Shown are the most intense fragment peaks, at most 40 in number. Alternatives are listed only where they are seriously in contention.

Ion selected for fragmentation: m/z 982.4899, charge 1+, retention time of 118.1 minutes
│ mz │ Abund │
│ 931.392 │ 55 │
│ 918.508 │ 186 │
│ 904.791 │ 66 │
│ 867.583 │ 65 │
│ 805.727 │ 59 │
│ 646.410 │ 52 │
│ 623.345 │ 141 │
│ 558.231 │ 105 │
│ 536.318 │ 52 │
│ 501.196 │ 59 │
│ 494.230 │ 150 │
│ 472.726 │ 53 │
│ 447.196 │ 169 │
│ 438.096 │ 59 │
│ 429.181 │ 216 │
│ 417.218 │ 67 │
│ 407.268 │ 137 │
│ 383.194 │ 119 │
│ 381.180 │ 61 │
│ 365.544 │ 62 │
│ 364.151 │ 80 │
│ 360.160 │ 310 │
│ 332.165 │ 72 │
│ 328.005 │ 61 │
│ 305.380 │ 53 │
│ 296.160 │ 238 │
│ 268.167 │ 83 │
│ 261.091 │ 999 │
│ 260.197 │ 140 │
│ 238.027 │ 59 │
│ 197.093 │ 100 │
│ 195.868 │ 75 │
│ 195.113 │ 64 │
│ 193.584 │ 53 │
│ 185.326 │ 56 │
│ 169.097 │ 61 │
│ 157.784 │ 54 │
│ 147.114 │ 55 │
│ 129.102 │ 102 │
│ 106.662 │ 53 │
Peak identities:
y1-H2O: 129.102
y1: 147.114
b2-CH4SO: 197.093
y2: 260.197
b2: 261.091
b3-CH4SO: 296.160
a3: 332.165
b3: 360.160
int SEF: 364.151
b4-CH4SO: 383.194
y3: 407.268
b4-H2O: 429.181
b4: 447.196
y4: 536.318
b5-H2O: 558.231
y5: 623.345
Proposed peptides:
  (ac)-AM(ox)VSEFLK: 0.99
Precursor mass error: -1.5 ppm | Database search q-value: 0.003 | Precursor neutral mass: 981.483 Da

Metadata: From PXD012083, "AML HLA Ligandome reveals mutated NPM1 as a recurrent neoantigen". The sample derives from Homo sapiens. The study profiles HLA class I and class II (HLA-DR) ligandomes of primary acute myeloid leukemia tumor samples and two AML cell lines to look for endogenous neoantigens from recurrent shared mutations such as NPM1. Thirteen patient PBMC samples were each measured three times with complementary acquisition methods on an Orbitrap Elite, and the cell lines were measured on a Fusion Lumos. The sample: material: peripheral blood mononuclear cells; clinical group: acute myeloid leukemia; extract: HLA-bound peptides (immunoprecipitation). The peptides were analyzed without enzymatic digestion. Fragmentation mode: HCD.